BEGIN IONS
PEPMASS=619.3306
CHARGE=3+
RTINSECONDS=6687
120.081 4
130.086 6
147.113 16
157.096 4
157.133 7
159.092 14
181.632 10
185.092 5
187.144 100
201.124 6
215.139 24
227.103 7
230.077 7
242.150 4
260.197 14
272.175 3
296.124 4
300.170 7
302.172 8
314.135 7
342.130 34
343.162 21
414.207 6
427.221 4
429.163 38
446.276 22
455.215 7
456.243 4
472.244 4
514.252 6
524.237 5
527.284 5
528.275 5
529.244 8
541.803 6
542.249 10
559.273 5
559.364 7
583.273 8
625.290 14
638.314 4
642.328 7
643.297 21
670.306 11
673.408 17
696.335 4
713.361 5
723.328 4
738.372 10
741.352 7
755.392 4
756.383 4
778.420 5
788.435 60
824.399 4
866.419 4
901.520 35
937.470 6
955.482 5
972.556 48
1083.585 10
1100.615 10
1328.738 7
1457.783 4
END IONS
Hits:
1) TISPEDLQAIDNLWIK - 99%
PTMs: none | Molecular formula: C84H134N20O27 | Calculated monoisotopic mass: 1854.9727 Da | Error: -1.5 ppm | Share of listed intensity explained: 85% | From protein: Tetrapyrrole-binding protein, chloroplastic (GUN4, Q9LX31) | Residues whose order the peaks leave open: T1-I2
Explained peaks: y1 147.113 | y2 260.197 | y3 446.276 | y4 559.364 | y5 673.408 | y6 788.435 | y7 901.520 | y8 972.556 | y9 1100.615 | y11 1328.738 | y12 1457.783 | b2 215.139 | b3 302.172 | b5 528.275 | b6 643.297 | b7 756.383 | b9 955.482 | y1-17 130.086 | y9-17 1083.585 | y9-18^2 541.803 | b6-18 625.290 | b7-18 738.372 | b8-18 866.419 | b9-18 937.470 | a2 187.144 | int. SP-28 157.096 | int. SP 185.092 | int. IS 201.124 | int. PE 227.103 | int. DN 230.077 | int. LQ 242.150 | int. LW-28 272.175 | int. SPE-18 296.124 | int. LW 300.170 | int. SPE 314.135 | int. PED 342.130 | int. IDN 343.162 | int. ISPE 427.221 | int. SPED 429.163 | int. PEDL 455.215 | int. DNLW 529.244 | int. PEDLQ 583.273 | W immonium 159.092

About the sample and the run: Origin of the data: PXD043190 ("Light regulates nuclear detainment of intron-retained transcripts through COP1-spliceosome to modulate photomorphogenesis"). Derived from Arabidopsis thaliana. Sample conditions: genotype: DCS3 overexpression (HA tag); treatment: immunoprecipitation bait DCS3 (HA tag). The enzyme used for digestion was trypsin. Spectra were recorded on Orbitrap Fusion using HCD fragmentation.